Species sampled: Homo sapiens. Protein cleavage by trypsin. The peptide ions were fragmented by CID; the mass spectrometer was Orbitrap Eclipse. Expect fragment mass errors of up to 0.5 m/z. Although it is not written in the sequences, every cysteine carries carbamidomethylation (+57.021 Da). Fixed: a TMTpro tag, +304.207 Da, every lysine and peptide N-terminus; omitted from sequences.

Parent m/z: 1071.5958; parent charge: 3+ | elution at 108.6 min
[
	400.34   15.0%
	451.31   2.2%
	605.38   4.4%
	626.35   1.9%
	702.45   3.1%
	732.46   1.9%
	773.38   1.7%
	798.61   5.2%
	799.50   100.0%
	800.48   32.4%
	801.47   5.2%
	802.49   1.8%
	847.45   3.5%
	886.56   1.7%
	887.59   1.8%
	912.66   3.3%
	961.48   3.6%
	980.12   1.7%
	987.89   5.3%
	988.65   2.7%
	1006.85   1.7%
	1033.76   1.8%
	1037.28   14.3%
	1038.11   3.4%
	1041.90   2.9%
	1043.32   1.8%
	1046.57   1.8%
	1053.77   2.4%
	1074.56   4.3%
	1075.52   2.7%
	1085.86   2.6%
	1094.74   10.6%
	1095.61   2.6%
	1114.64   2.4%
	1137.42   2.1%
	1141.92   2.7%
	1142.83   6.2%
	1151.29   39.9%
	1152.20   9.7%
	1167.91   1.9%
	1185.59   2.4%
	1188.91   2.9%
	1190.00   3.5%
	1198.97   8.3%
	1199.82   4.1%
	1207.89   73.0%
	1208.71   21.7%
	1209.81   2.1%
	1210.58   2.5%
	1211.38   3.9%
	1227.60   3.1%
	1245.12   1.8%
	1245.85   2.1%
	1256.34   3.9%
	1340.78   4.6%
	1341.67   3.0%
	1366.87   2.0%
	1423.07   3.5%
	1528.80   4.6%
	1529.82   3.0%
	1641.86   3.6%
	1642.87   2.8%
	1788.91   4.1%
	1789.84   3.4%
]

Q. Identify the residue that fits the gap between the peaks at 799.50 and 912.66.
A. It works out to 113.16, which fits leucine or isoleucine (L/I) (residue mass 113.08).

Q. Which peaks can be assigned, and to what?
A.
  451.31 y1 +K
  605.38 y3 +PG
  702.45 y4 +P
  799.50 y5 +P
  400.34 y5++
  912.66 y6 +L
  732.46 b4
  847.45 b5 +D
  961.48 b7 +GG
  1074.56 b8 +L
  1528.80 b12
  1641.86 b13 +L
  1788.91 b14 +F
  1037.28 b17++ +GNL
  1094.74 b18++ +D
  1151.29 b19++ +L
  1207.89 b20++ +L
  1256.34 b21++ +P
  1198.97 b20-H2O++
  800.48 y5 M+1
  1075.52 b8 M+1
  1529.82 b12 M+1
  1642.87 b13 M+1
  1789.84 b14 M+1

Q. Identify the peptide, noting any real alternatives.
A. QEGLDGGLPEEVLFGNLDLLPPPGK
Confidence: 99%
Could also be: none found

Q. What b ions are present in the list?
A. b4, b5, b7, b8, b12, b13, b14, b17, b18, b19, b20 and b21.